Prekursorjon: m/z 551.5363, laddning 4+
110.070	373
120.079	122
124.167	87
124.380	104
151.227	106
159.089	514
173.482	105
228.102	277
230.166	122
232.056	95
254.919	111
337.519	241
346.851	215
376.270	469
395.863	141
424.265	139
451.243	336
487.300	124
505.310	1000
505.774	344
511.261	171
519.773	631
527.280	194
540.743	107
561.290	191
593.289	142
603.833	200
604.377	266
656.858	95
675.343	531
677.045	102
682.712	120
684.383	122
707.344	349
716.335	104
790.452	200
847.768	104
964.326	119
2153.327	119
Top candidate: RK[TMT6plex]EEEHM[Oxidation]IDWVEK[TMT6plex]
Estimated confidence: 0.99
Modified residues: a TMT 6/10/11-plex tag on K2, oxidation on M7 and a TMT 6/10/11-plex tag on K13; Chemical formula: C91[13C]8H157N23[15N]2O29S; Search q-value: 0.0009; Source protein: ATP synthase peripheral stalk subunit b, mitochondrial (Atp5pb, Q9CQQ7); Position in protein: 209-221; Taxon: Mus musculus; Measured neutral mass: 2202.116 Da; Residues the ladder does not order: R1-E5, I8-D9
Fragment annotation:
  110.070 immonium H
  159.089 immonium W
  230.166 intact tag
  346.851 b6^3
  376.270 y1
  395.863 b7^3
  451.243 b5^2
  487.300 y2-H2O
  505.310 y2
  511.261 b6-NH3^2
  519.773 b6^2
  593.289 b7^2
  604.377 y3
  707.344 b9^2
  790.452 y4

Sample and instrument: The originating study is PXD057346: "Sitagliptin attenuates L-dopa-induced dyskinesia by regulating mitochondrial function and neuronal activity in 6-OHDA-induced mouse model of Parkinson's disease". The sample originates from Mus musculus. Recorded for this sample: run type: fraction series; material: striatum; mixed conditions: vehicle + L-dopa and sitagliptin + L-dopa; fraction: fraction 07. The sample was digested using trypsin. MS instrument: Orbitrap Exploris 240 | fragmentation: HCD.